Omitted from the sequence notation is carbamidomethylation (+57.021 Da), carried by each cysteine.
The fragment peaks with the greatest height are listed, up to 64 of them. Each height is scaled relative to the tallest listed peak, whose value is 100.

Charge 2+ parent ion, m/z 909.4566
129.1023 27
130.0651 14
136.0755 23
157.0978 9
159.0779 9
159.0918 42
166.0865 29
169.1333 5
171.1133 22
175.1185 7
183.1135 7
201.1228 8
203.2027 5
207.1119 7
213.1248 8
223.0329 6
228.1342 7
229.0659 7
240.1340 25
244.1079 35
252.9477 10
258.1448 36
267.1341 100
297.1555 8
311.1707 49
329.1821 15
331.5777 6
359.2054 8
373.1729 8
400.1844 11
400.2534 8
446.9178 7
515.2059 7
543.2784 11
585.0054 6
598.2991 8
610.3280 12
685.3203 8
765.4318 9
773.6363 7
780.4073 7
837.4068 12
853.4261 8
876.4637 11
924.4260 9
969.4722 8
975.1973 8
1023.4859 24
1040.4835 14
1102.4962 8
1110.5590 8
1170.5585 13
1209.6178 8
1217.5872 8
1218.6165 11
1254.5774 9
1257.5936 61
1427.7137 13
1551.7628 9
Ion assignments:
ion	m/z
y1	166.0865
y2	267.1341
y8	876.4637
b2	171.1133
b3	258.1448
b4	329.1821
b6	543.2784
b13	1209.6178
b3-H2O	240.1340
b4-H2O	311.1707
b9-H2O	837.4068
int. GV-CO	129.1023
int. GV	157.0978
int. SA	159.0779
int. IS-H2O	183.1135
int. IS	201.1228
int. GW	244.1079
int. SAVD	373.1729
int. PSQS	400.1844
imm(W)	159.0918
Top hit: GISAVDPSQSPLGWGVTF - 0.90
PTMs: none | Calculated monoisotopic mass: 1816.8996 Da | Error: -0.5 ppm | Explained intensity: 54% | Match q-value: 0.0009 | Observed mass: 1816.899 Da

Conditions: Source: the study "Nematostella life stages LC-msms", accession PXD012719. This one is from Nematostella vectensis. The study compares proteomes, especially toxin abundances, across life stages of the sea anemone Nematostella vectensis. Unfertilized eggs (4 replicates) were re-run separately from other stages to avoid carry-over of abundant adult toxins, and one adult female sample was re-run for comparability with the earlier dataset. Protease: trypsin. Recorded on Q Exactive. Note that fragments of known charge are reported as if singly charged.